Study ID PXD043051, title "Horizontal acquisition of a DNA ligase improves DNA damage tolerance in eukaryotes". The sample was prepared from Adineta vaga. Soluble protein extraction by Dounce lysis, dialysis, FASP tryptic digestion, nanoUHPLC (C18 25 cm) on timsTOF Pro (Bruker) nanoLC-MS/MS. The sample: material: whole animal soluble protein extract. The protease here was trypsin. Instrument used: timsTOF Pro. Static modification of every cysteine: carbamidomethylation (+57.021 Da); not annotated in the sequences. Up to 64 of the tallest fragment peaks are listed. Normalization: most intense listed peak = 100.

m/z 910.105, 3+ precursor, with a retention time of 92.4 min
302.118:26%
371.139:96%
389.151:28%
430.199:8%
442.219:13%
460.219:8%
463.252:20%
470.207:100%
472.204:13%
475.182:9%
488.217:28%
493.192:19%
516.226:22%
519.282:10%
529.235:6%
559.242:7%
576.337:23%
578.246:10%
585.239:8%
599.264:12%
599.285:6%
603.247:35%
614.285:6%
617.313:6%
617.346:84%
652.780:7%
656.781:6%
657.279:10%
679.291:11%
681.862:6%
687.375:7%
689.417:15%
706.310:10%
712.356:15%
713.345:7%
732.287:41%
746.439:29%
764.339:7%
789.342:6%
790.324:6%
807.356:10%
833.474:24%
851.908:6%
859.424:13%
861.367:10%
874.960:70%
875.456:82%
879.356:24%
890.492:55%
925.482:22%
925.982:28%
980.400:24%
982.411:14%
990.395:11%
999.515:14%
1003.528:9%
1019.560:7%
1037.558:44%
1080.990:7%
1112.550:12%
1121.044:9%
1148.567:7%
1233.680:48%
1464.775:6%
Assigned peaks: 463.25 (y4), 576.34 (y5 +I), 689.42 (y6 +L), 746.44 (y7 +G), 833.47 (y8 +S), 890.49 (y9 +G), 1037.56 (y10 +F), 519.28 (y10^2), 1233.68 (y12 +PV), 617.35 (y12^2), 681.86 (y13^2 +E), 874.96 (y17^2), 925.48 (y18^2 +T), 1121.04 (y21^2 +DEF), 302.12 (b2 +[Acetyl]-MQ), 389.15 (b3 +S), 488.22 (b4 +V), 603.25 (b5 +D), 732.29 (b6 +E), 879.36 (b7 +F), 980.40 (b8 +T), 1019.56 (y10-H2O), 1112.55 (y21-NH3^2), 371.14 (b3-H2O), 470.21 (b4-H2O), 585.24 (b5-H2O), 460.22 (a4), 493.19 (internal DEFT), 516.23 (internal PSTTE), 875.46 (y17^2 isotope), 925.98 (y18^2 isotope)
Possible peptides:
1. [Acetyl]-MQSVDEFTPSTTEPVFGSGLISQTK (99%)
Modified residues: acetylation on the N-terminus
Formula: C119H186N28O43S
Theoretical neutral mass: 2727.2949 Da
Explained intensity: 78%
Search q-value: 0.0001
Neutral mass: 2727.293 Da
Order not fixed by the main ion series: M1-Q2, P9-T12, P14-V15, S22-K25